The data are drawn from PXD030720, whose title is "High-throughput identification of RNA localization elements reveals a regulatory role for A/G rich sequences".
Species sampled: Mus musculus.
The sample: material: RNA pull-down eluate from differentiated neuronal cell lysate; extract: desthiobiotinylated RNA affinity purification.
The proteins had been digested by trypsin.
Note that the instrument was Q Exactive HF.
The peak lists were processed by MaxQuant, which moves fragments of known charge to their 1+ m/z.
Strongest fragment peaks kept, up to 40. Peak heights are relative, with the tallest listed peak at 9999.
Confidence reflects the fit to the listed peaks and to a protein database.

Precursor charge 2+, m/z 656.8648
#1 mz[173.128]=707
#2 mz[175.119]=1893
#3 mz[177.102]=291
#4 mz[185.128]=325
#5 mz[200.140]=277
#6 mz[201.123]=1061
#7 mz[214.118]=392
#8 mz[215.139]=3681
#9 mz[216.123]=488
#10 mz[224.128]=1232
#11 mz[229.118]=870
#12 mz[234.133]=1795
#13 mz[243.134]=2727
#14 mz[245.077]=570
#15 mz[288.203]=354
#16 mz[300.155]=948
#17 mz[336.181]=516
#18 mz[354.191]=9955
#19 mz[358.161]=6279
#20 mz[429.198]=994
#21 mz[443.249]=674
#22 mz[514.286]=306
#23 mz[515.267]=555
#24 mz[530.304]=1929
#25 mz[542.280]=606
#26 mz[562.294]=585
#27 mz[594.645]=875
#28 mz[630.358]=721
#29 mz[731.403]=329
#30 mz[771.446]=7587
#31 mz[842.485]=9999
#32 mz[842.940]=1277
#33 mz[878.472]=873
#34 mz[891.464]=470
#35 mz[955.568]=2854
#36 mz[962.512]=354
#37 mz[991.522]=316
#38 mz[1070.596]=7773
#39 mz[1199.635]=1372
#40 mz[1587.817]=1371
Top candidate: IEDLALQNQIR
How sure: almost certain, 99%
Modifications: none
Calculated mass: 1311.7147 Da
Precursor error: +0.3 ppm
Share of listed intensity explained: 68%
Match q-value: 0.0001
Source protein: Arf-GAP with GTPase, ANK repeat and PH domain-containing protein 3 (Agap3, Q8VHH5)
Organism: Mus musculus
Assigned peaks: y1 = 175.119, y2 = 288.203, y4 = 530.304, y6 = 771.446, y7 = 842.485, y8 = 955.568, y9 = 1070.596, y10 = 1199.635, b2 = 243.134, b3 = 358.161, b5 = 542.280, a2 = 215.139, a5 = 514.286, int(LA) = 185.128, int(DL-28) = 201.123, int(DL) = 229.118, int(ED) = 245.077, int(DLA) = 300.155, int(EDLA) = 429.198